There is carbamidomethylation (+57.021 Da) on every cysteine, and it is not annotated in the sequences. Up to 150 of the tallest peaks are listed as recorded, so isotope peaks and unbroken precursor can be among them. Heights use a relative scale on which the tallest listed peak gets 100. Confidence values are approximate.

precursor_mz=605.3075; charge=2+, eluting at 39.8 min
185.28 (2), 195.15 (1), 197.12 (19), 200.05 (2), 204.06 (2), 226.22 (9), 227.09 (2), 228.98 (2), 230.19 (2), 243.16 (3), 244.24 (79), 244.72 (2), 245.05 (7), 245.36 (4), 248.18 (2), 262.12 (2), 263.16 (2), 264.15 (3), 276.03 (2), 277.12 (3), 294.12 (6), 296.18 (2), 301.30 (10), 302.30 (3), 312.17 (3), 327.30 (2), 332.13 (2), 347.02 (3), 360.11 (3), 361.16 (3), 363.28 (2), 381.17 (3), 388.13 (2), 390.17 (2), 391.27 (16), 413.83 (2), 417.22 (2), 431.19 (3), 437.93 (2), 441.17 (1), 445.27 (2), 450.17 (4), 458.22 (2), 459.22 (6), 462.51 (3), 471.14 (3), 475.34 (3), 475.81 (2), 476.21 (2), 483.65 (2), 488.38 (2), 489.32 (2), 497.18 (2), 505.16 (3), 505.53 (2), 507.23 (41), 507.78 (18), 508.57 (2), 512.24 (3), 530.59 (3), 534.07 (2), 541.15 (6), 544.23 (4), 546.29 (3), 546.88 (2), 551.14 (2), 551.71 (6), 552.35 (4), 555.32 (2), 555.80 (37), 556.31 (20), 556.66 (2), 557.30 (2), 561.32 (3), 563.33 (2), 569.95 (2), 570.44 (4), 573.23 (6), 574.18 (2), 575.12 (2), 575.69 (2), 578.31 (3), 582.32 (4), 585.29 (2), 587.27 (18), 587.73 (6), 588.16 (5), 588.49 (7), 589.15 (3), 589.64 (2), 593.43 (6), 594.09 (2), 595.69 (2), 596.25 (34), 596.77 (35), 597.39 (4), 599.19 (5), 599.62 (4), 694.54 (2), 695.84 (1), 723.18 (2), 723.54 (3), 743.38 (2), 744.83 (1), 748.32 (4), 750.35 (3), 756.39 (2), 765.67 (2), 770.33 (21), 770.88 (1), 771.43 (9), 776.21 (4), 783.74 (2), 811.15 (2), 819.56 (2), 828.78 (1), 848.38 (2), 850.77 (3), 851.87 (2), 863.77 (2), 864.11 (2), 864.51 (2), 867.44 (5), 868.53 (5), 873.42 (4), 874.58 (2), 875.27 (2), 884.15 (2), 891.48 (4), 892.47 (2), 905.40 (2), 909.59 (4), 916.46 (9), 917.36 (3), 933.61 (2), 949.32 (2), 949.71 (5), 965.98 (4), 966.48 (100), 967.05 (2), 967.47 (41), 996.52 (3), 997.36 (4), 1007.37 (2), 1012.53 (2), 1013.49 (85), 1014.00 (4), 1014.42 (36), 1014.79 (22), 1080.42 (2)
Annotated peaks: b9 at 966.48, y9 at 1013.49, y2 at 244.24, y9 2+ at 507.23, y10 2+ at 555.80, prec-H2O 2+ at 596.77, b2 at 197.12, b4 at 391.27, y8 at 916.46, y2-H2O at 226.22, b3 at 294.12, y6 at 748.32, y8 iso1 at 917.36, y9-NH3 at 996.52
Assignment: VPPPAPYEDPK
Confidence: 99%
Also possible: none found
Formula: C57H84N12O17
Monoisotopic mass: 1208.6077 Da
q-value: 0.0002
Measured neutral mass: 1208.600 Da

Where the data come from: Organism of origin: Prymnesium parvum. The sample: strain: 12B1; material: lyophilized cell pellet; extract: tryptic peptides (urea/SDS lysate). Cleavage enzyme: trypsin. Mass spectrometer Orbitrap Fusion, fragmentation CID. Fragment m/z values are accurate only to about 0.5.